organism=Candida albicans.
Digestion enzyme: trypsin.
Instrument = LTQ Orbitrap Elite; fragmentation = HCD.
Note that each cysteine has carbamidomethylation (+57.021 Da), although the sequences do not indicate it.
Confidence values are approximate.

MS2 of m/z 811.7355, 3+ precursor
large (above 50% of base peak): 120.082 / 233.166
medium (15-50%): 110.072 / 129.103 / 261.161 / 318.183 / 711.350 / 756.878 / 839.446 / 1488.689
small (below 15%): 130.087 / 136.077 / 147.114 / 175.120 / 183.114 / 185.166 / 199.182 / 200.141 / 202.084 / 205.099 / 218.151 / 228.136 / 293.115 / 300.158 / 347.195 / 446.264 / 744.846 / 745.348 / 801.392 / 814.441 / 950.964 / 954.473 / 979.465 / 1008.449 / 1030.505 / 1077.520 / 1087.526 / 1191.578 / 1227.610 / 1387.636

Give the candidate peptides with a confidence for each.
1) FLNSAGELITCSSVDKPEYFR (firm, 99%)

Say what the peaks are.
m/z 175.120: y1
m/z 711.350: y5
m/z 839.446: y6
m/z 954.473: y7
m/z 1227.610: y10
m/z 1387.636: y11
m/z 1488.689: y12
m/z 744.846: y12(2+)
m/z 801.392: y13(2+)
m/z 950.964: y16(2+)
m/z 261.161: b2
m/z 233.166: a2
m/z 200.141: int LN-28
m/z 202.084: int NS
m/z 228.136: int LN
m/z 293.115: int EY
m/z 300.158: int GEL
m/z 120.082: immonium F
m/z 136.077: immonium Y
m/z 745.348: y12(2+) iso1

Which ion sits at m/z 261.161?
The peak at m/z 261.161 comes from b2, that is, the first 2 residues (FL), charge 1+.

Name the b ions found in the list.
b2.

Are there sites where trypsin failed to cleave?
No site was missed.